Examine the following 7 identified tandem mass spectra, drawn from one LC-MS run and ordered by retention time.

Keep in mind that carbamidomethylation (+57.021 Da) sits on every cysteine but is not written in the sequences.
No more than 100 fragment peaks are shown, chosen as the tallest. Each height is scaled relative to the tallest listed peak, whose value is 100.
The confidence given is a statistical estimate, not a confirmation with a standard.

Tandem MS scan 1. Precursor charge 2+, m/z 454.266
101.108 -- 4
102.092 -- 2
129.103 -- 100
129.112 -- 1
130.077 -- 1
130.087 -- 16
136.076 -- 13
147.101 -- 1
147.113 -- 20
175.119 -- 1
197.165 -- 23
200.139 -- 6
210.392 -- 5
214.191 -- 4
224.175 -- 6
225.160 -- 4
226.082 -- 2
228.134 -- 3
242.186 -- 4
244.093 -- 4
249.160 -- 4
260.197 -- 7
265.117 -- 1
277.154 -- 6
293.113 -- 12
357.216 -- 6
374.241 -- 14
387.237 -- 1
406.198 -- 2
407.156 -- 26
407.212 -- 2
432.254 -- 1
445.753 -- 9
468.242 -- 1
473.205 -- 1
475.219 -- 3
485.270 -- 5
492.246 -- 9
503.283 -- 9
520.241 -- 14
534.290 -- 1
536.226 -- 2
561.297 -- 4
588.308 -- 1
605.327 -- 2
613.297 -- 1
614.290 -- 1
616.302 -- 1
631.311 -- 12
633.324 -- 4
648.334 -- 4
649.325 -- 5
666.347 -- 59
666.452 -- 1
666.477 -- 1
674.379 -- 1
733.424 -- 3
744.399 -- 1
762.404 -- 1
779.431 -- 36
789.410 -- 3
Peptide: KIYENIK, 0.99
Calculated monoisotopic mass: 906.5175 Da
Protein: UDP-N-acetylmuramoyl-L-alanyl-D-glutamate--2,6-diaminopimelate ligase (murE, Q182Z8)
Measured neutral mass: 906.517 Da
Peak assignments:
129.103  y(1)-H2O
666.347  y(5)
779.431  y(6)
407.156  internal-YEN
147.113  y(1)
130.087  y(1)-NH3
520.241  internal-IYEN
374.241  y(3)
136.076  Imm-Y
293.113  internal-YE
631.311  b(5)-NH3
445.753  prec-NH3++
503.283  y(4)
260.197  y(2)
277.154  internal-IY
224.175  b(2)-H2O
200.139  internal-NI-CO
357.216  y(3)-NH3
485.270  y(4)-H2O
649.325  y(5)-NH3
242.186  b(2)
225.160  b(2)-NH3
249.160  internal-IY-CO
648.334  b(5)
244.093  internal-EN
214.191  a(2)
101.108  a(1)
228.134  internal-NI
406.198  internal-IYE
226.082  internal-EN-H2O
265.117  internal-YE-CO
762.404  y(6)-NH3
744.399  b(6)-NH3
534.290  b(4)
387.237  b(3)-H2O

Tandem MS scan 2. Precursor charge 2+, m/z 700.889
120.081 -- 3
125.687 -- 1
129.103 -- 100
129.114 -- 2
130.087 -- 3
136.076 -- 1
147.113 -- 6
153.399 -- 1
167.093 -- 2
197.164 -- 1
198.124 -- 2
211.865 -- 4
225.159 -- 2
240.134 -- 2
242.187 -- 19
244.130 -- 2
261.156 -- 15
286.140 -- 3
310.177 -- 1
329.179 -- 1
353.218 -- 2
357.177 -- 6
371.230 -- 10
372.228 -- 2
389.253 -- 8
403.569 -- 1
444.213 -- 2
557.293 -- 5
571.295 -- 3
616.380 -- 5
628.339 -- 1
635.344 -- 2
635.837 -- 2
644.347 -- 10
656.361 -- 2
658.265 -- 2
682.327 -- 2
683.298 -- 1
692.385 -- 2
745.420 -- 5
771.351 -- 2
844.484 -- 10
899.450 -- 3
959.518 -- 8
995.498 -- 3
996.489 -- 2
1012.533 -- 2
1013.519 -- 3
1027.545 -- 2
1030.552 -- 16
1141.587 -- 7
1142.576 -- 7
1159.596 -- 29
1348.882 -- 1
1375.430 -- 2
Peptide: LKEADVENIKNK, 0.99
Calculated monoisotopic mass: 1399.7671 Da
Protein: Uridine kinase (CD630_05570, Q189A1)
Measured neutral mass: 1399.763 Da
Peak assignments:
129.103  y(1)-H2O
1159.596  y(10)
242.187  b(2)
1030.552  y(9)
261.156  y(2)
371.230  b(3)
644.347  y(11)++
844.484  y(7)
389.253  y(3)
959.518  y(8)
1141.587  y(10)-H2O
1142.576  y(10)-NH3
147.113  y(1)
357.177  internal-ENI
557.293  b(5)
616.380  y(5)
745.420  y(6)
286.140  internal-ADV
1013.519  y(9)-NH3
899.450  b(8)
130.087  y(1)-NH3
995.498  b(9)-NH3
571.295  y(10)-H2O++
353.218  b(3)-H2O
656.361  b(6)
1012.533  b(9)
444.213  internal-KEAD
372.228  y(3)-NH3
635.344  y(11)-H2O++
692.385  prec-NH3++
225.159  b(2)-NH3
635.837  y(11)-NH3++
244.130  y(2)-NH3

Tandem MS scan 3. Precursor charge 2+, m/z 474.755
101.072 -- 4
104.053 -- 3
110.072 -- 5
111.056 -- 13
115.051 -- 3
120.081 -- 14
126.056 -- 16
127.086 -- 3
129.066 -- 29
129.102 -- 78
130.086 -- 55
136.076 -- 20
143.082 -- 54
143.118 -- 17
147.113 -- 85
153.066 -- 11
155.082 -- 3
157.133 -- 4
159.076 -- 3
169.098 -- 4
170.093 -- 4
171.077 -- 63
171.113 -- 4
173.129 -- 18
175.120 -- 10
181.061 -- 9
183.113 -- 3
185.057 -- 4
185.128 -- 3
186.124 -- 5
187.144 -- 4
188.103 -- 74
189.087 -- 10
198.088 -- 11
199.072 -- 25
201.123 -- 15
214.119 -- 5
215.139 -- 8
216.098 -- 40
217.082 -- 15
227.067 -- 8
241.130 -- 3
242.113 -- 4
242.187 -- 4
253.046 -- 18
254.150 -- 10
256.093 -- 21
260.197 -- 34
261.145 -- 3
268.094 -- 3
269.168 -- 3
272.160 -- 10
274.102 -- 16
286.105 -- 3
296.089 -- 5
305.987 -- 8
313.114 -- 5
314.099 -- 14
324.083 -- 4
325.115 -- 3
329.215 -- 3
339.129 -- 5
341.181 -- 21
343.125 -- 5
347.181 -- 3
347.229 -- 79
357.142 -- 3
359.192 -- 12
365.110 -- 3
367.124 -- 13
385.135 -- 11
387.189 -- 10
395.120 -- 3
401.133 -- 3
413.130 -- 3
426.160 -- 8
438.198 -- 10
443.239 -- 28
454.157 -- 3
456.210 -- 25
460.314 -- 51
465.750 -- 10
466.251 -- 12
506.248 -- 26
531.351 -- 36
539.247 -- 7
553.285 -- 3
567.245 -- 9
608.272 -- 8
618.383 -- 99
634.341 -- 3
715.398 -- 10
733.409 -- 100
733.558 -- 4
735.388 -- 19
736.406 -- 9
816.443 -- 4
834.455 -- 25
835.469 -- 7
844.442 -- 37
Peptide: NTDSALSIK, 0.99
Calculated monoisotopic mass: 947.4924 Da
Protein: Copper amine oxidase domain-containing protein (CD630_05430, Q188Y8)
Measured neutral mass: 947.495 Da
Peak assignments:
733.409  y(7)
618.383  y(6)
147.113  y(1)
347.229  y(3)
129.102  y(1)-H2O
188.103  a(2)
130.086  y(1)-NH3
460.314  y(4)
216.098  b(2)
531.351  y(5)
260.197  y(2)
834.455  y(8)
199.072  b(2)-NH3
256.093  internal-DSA-H2O
173.129  internal-LS-CO
274.102  internal-DSA
217.082  internal-TD
201.123  internal-LS
314.099  b(3)-NH3
359.192  internal-SALS
198.088  b(2)-H2O
715.398  y(7)-H2O
387.189  internal-DSAL
254.150  internal-SAL-H2O
189.087  internal-TD-CO
272.160  internal-SAL
465.750  prec-H2O++
313.114  b(3)-H2O
816.443  y(8)-H2O
157.133  internal-AL-CO
242.187  y(2)-H2O
185.128  internal-AL
329.215  y(3)-H2O
159.076  internal-SA
183.113  internal-LS-H2O
401.133  b(4)-NH3

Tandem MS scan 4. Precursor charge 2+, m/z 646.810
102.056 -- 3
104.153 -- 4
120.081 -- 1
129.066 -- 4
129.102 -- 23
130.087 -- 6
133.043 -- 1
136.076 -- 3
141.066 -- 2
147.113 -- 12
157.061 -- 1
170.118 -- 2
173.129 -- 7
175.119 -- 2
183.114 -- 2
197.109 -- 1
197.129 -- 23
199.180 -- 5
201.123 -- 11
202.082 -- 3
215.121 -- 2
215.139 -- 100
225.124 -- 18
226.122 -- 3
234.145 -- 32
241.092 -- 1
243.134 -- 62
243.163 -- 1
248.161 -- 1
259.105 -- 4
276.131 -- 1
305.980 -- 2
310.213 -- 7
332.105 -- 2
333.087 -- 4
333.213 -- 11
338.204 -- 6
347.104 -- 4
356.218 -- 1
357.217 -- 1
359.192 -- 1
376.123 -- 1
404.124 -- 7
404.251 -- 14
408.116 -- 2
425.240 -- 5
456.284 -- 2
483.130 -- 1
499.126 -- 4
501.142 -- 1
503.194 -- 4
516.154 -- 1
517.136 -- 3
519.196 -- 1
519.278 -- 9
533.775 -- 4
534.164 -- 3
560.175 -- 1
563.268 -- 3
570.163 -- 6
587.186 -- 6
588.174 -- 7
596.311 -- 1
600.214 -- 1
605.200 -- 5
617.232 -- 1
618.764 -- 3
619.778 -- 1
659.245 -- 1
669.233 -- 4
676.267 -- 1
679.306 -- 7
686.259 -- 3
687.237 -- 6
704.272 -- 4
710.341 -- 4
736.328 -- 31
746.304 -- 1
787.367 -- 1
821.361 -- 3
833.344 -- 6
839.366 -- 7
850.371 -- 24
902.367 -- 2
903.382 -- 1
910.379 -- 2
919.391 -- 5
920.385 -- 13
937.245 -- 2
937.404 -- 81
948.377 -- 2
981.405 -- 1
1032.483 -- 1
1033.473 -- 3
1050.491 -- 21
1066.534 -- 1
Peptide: ELISNGCDAVSK, 0.99
Calculated monoisotopic mass: 1291.6078 Da
Protein: Heat shock protein 90 (Heat shock protein HtpG)(High temperature protein G) (htpG, Q18D10)
Measured neutral mass: 1291.605 Da
Peak assignments:
215.139  a(2)
937.404  y(9)
243.134  b(2)
234.145  y(2)
736.328  y(7)
850.371  y(8)
129.102  y(1)-H2O
1050.491  y(10)
225.124  b(2)-H2O
404.251  y(4)
920.385  y(9)-NH3
147.113  y(1)
201.123  internal-IS
333.213  y(3)
519.278  y(5)
404.124  internal-GCDA
679.306  y(6)
173.129  internal-IS-CO
130.087  y(1)-NH3
833.344  y(8)-NH3
338.204  b(3)-H2O
425.240  b(4)-H2O
919.391  y(9)-H2O
259.105  internal-SNG
333.087  internal-GCD
347.104  internal-CDA
202.082  internal-SN
102.056  a(1)
183.114  internal-IS-H2O
332.105  internal-NGC
356.218  b(3)
596.311  b(6)-H2O
133.043  Imm-C(cam)
241.092  internal-SNG-H2O
1032.483  y(10)-H2O

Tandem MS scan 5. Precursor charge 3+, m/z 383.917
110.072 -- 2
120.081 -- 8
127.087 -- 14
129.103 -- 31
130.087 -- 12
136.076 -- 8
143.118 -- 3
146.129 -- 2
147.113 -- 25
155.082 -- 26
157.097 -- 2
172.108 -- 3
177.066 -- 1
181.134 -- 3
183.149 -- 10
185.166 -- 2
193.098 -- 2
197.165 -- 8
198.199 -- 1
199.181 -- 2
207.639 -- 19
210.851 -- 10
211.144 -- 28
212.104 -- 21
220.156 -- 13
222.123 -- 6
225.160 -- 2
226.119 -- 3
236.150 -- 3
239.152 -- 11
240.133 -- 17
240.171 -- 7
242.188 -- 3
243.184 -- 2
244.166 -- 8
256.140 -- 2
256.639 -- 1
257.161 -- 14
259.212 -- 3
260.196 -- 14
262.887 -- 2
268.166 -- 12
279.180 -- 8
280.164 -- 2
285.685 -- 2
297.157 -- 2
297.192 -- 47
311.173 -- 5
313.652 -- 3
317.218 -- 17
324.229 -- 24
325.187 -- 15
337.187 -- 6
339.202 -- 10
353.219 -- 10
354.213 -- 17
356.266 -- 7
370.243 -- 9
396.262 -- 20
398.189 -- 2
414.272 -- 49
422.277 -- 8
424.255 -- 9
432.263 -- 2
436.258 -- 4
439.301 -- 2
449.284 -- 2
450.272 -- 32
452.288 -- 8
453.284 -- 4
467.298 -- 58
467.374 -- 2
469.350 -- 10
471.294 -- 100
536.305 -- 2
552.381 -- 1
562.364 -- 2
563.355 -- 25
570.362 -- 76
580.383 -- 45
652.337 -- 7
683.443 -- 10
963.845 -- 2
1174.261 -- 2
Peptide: KQPLIVGPGIK, 0.99
Calculated monoisotopic mass: 1148.7281 Da
Protein: Type III pantothenate kinase (coaX, Q181F7)
Measured neutral mass: 1148.729 Da
Peak assignments:
471.294  y(5)
570.362  y(6)
467.298  b(4)
414.272  y(4)
580.383  b(5)
450.272  b(4)-NH3
129.103  y(1)-H2O
211.144  internal-PL
155.082  internal-GP
563.355  b(5)-NH3
147.113  y(1)
324.229  internal-PLI
212.104  internal-GPG
396.262  y(4)-H2O
207.639  y(4)++
354.213  b(3)
317.218  y(3)
240.133  b(2)-NH3
325.187  internal-GPGI
127.087  internal-GP-CO
260.196  y(2)
257.161  b(2)
130.087  y(1)-NH3
268.166  internal-PGI
239.152  b(2)-H2O
183.149  internal-PL-CO
339.202  internal-QPL
683.443  y(7)
120.081  b(2)-H2O++
452.288  internal-QPLI
337.187  b(3)-NH3
311.173  internal-VGPG
226.119  internal-QP
236.150  y(5)++
242.188  y(2)-H2O
439.301  a(4)
285.685  y(6)++
157.097  internal-VG
449.284  b(4)-H2O

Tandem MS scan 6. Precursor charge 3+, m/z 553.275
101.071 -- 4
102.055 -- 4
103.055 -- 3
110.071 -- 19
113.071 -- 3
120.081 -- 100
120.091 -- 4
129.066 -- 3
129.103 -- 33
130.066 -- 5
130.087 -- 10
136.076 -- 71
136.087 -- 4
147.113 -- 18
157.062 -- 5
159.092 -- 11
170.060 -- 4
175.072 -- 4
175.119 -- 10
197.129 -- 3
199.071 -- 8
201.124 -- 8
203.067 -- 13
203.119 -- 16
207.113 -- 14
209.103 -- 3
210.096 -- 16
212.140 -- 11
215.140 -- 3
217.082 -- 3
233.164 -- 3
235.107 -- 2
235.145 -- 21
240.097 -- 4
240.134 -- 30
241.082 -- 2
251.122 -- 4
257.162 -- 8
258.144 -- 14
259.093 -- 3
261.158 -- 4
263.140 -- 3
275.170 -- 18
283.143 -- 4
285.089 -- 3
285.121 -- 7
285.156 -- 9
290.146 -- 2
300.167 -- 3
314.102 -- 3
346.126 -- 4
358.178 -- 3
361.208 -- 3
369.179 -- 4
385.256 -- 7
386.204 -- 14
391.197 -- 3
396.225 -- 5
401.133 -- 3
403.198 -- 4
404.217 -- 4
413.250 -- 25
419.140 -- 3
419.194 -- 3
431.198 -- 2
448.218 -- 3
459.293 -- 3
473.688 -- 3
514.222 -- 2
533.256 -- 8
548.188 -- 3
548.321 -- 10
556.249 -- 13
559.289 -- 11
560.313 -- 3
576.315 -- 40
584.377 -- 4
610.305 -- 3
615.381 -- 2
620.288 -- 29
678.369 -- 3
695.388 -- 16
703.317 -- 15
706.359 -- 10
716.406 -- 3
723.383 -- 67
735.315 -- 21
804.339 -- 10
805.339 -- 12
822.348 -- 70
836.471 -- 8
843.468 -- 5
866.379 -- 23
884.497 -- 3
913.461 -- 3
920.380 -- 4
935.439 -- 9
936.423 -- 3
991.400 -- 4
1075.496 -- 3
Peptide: KGNIYFISDSEEQK, 0.99
Calculated monoisotopic mass: 1656.7995 Da
Protein: Uncharacterized protein (CD630_05890, Q189D4)
Measured neutral mass: 1656.803 Da
Peak assignments:
120.081  Imm-F
136.076  Imm-Y
822.348  y(7)
723.383  b(6)
576.315  b(5)
129.103  y(1)-H2O
620.288  y(5)
413.250  b(4)
735.315  y(6)
275.170  y(2)
147.113  y(1)
695.388  a(6)
258.144  y(2)-NH3
386.204  y(3)-H2O
203.067  internal-SD
559.289  b(5)-NH3
804.339  y(7)-H2O
548.321  a(5)
130.087  y(1)-NH3
706.359  b(6)-NH3
935.439  y(8)
285.156  internal-GNI
533.256  y(4)
836.471  b(7)
257.162  y(2)-H2O
201.124  internal-IS
199.071  internal-SE-H2O
385.256  a(4)
396.225  b(4)-NH3
261.158  internal-FI
175.072  internal-SD-CO
102.055  Imm-E
346.126  internal-SEE
404.217  y(3)
283.143  b(3)-NH3
101.071  Imm-Q
217.082  internal-SE
233.164  internal-FI-CO
259.093  internal-EE
448.218  internal-GNIY
300.167  b(3)
391.197  internal-NIY
419.140  internal-SDSE
241.082  internal-EE-H2O

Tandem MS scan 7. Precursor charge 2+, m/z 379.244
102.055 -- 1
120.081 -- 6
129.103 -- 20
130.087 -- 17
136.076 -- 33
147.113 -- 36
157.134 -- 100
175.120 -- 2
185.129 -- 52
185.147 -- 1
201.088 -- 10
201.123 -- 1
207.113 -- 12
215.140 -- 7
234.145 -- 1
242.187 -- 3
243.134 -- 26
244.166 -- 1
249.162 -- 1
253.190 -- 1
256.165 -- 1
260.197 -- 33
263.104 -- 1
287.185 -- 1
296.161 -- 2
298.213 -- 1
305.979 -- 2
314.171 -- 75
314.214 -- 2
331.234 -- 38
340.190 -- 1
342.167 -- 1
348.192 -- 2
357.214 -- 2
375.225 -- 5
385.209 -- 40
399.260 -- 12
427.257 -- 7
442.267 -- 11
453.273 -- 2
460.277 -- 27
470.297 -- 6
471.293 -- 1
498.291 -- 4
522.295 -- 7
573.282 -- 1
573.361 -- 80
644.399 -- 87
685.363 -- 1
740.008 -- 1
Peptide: LALEAIK, 0.99
Calculated monoisotopic mass: 756.4745 Da
Protein: 4-hydroxy-3-methylbut-2-en-1-yl diphosphate synthase (flavodoxin) (ispG, Q185R7)
Measured neutral mass: 756.473 Da
Peak assignments:
157.134  a(2)
644.399  y(6)
573.361  y(5)
314.171  internal-ALE
185.129  b(2)
385.209  internal-ALEA
331.234  y(3)
147.113  y(1)
260.197  y(2)
460.277  y(4)
243.134  internal-LE
129.103  y(1)-H2O
130.087  y(1)-NH3
399.260  a(4)
442.267  y(4)-H2O
201.088  internal-EA
215.140  internal-LE-CO
427.257  b(4)
470.297  a(5)
498.291  b(5)
242.187  y(2)-H2O
296.161  internal-ALE-H2O
298.213  b(3)
102.055  Imm-E
287.185  y(5)++

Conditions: Sample species: Clostridioides difficile 630. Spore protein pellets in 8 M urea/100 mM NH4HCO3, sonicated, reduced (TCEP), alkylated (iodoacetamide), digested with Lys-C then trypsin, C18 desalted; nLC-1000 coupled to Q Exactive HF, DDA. The sample: strain: 630; material: spores; extract: total spore proteins, urea 8 M. Proteins were digested with trypsin. Instrument and fragmentation method: Q Exactive HF, HCD.